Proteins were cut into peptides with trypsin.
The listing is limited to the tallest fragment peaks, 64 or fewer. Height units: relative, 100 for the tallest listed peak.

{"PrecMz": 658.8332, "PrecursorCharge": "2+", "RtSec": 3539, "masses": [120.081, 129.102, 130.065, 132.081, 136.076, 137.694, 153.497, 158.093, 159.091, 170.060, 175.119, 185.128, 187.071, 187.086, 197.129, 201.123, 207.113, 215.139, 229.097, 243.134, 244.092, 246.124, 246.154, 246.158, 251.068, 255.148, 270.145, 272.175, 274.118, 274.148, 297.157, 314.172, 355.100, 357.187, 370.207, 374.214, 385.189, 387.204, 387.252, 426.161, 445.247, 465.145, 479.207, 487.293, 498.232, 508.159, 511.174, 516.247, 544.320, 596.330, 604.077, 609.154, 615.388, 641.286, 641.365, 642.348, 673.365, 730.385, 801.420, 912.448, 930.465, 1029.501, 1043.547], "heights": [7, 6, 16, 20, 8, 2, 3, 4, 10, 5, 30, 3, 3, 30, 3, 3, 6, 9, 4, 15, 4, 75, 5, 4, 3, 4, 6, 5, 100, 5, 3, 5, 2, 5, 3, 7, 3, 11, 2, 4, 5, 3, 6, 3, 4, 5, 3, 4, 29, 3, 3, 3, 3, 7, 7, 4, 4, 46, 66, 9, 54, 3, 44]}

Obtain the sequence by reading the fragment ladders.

Precursor neutral mass is 1315.652 Da (m/z 658.8332, charge state 2+).

y ladder as read from the C-terminus, with water plus a proton (19.018) as the base:
y1 175.119: +156.101 = R
y2 246.154: +71.035 = A
y3 374.214: +128.060 = Q
y4 487.293: +113.079 = L/I
y5 544.320: +57.027 = G
y6 673.365: +129.045 = E
y7 730.385: +57.020 = G
y8 801.420: +71.035 = A
y9 930.465: +129.045 = E
y10 1043.547: +113.082 = L/I
From: last y ion; to: whole peptide (MH+); difference: 273.11 = possibly S + W

b series (read from the N-terminus; start 1.007, a proton):
b2 274.118: +273.111 = possibly S + W
b3 387.204: +113.086 = L/I
b4 516.247: +129.043 = E

Reading, N- to C-terminus: [273.111]LEAGEGLQAR (unresolved stretches are given as masses). Leu and Ile weigh the same, so both are written L.

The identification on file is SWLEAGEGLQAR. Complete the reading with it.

SW accounts for the 273.111 gap (calc. 273.111).
Calculated mass 1315.652 Da; observed 1315.652 Da.

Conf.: 99%
Annotated peaks:
175.12  y1
246.15  y2
374.21  y3
487.29  y4
544.32  y5
673.37  y6
730.39  y7
801.42  y8
930.47  y9
1043.55  y10
274.12  b2
387.20  b3
516.25  b4
158.09  y1-NH3
357.19  y3-NH3
912.45  y9-H2O
498.23  b4-H2O
246.12  a2
187.07  int. GE
215.14  int. LE-CO
243.13  int. LE
244.09  int. GEG
314.17  int. LEA
370.21  int. GLQA
159.09  imm. W